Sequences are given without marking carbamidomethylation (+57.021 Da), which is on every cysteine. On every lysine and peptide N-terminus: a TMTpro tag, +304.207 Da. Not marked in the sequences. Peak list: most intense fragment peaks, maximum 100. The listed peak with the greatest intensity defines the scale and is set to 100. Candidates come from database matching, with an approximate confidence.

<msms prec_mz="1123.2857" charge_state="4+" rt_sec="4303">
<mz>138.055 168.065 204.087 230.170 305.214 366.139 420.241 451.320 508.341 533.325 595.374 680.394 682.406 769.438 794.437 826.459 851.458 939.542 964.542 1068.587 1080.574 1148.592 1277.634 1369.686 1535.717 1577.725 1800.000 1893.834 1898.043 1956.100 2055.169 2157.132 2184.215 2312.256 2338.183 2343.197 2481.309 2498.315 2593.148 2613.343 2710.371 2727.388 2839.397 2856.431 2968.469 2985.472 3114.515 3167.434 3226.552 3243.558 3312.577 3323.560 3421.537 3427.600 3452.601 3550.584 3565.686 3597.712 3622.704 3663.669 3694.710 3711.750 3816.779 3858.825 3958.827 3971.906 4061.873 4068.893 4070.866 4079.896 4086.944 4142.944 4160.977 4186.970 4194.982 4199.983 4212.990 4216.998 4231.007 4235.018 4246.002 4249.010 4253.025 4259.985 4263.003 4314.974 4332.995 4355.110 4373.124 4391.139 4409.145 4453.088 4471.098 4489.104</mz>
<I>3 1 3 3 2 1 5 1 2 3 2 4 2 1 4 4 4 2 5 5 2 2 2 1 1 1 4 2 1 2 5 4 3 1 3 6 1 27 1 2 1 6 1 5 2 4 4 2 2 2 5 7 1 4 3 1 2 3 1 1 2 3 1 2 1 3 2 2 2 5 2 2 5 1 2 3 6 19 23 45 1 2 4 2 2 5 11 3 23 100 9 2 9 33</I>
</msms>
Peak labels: 305.214 is intact tag, 420.241 is b1, 451.320 is y1, 508.341 is y2, 533.325 is b2, 595.374 is y3, 680.394 is b3, 682.406 is y4, 769.438 is y5, 794.437 is b4, 826.459 is y6, 851.458 is b5, 939.542 is y7, 964.542 is b6, 1068.587 is y8, 1148.592 is b8-98, 1277.634 is b9-98, 1535.717 is b11-98, 1800.000 is y12, 1893.834 is b14-98, 1956.100 is y13, 2055.169 is y14, 2184.215 is y15, 2481.309 is y18-18, 2593.148 is b20-98, 2710.371 is y20-18, 2839.397 is y21-18, 2968.469 is y22-18, 3226.552 is y24-18, 4070.866 is y31
Candidate: DLFNGLDS[Phospho]EEEENDGEEEVRPSKDEIGSSSGK (confidence 0.85)
Molecular formula: C166[13C]21H297N42[15N]6O76P; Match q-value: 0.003; From protein: LysM and putative peptidoglycan-binding domain-containing protein 1 (Lysmd1, Q5HZA4); Position in protein: 92-123; Residues whose order the peaks leave open: D7-E17, P21-D24

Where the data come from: The sample derives from Rattus norvegicus. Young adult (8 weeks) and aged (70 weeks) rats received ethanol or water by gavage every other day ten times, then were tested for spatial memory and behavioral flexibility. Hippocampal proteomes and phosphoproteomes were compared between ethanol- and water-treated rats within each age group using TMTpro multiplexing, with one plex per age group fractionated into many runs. Experimental condition: material: hippocampus; time: young adult (8 weeks old at start); tmt mix: ethanol gavage and water gavage rats; fraction: 13. The protease here was trypsin. Instrument: Q Exactive HF.